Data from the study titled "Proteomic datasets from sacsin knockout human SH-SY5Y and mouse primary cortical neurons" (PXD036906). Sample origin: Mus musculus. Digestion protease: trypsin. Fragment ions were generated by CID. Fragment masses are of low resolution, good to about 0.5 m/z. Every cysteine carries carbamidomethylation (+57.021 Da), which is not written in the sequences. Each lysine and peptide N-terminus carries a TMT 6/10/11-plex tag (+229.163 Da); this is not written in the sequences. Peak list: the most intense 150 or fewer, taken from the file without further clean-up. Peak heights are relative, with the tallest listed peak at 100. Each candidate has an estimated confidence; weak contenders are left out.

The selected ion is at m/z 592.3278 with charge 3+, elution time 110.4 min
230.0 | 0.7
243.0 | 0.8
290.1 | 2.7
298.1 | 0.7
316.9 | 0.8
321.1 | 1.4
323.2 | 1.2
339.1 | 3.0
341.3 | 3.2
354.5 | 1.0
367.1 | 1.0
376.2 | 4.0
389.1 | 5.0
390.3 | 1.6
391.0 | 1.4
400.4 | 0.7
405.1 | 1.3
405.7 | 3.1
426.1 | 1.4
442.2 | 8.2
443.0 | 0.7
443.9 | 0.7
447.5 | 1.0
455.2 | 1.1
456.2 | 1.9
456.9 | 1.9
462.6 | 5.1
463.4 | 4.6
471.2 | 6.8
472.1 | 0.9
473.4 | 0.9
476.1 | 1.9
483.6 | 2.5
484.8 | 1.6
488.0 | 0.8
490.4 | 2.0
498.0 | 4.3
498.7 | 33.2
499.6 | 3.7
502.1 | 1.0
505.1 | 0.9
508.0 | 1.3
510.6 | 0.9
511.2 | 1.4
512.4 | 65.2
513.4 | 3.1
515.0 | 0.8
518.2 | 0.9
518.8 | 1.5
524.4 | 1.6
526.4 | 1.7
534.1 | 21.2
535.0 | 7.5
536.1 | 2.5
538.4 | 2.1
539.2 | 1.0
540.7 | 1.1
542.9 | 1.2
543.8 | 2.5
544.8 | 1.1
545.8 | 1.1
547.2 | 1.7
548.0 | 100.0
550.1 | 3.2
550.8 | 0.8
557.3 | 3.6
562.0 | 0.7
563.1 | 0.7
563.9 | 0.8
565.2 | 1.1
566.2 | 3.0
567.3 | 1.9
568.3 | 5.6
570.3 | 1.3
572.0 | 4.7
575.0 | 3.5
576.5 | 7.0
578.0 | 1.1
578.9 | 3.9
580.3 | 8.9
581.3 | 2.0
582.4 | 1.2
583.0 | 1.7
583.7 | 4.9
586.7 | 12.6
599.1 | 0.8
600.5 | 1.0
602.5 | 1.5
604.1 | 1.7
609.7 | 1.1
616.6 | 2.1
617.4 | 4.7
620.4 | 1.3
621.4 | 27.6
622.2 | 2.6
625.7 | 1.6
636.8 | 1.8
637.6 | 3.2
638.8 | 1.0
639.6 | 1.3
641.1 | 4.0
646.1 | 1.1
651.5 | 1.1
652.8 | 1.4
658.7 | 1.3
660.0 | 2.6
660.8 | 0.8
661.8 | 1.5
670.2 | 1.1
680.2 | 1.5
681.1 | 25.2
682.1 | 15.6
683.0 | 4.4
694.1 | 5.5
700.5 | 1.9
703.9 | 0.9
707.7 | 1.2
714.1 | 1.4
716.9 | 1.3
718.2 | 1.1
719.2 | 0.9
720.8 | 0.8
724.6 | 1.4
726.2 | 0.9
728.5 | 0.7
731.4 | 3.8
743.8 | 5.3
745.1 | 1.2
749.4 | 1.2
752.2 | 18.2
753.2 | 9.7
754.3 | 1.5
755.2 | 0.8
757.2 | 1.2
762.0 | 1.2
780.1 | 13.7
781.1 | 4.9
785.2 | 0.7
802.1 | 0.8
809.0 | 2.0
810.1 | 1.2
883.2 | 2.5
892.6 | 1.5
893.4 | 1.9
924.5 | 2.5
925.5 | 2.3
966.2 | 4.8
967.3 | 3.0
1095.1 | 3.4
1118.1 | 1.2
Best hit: QIPLQDVAFPDFR
ID confidence: 0.98
PTMs: only the fixed ones
Molecular formula: C80[13C]4H128N19[15N]O22
Mass error: -0.1 ppm
Species: Mus musculus
Precursor neutral mass: 1773.962 Da
Order not fixed by the main ion series: Q1-I2, L4-Q5, P10-R13
Peak labels: 462.6: b6^2, 471.2: b2, 472.1: b2 isotope, 483.6: y8^2, 512.4: b7^2, 534.1: y4, 535.0: y4 isotope, 548.0: b8^2 or y9^2, 550.1: b3-H2O, 568.3: b3, 621.4: b9^2, 681.1: y5, 752.2: y6, 753.2: y6 isotope, 924.5: b6, 966.2: y8, 967.3: y8 isotope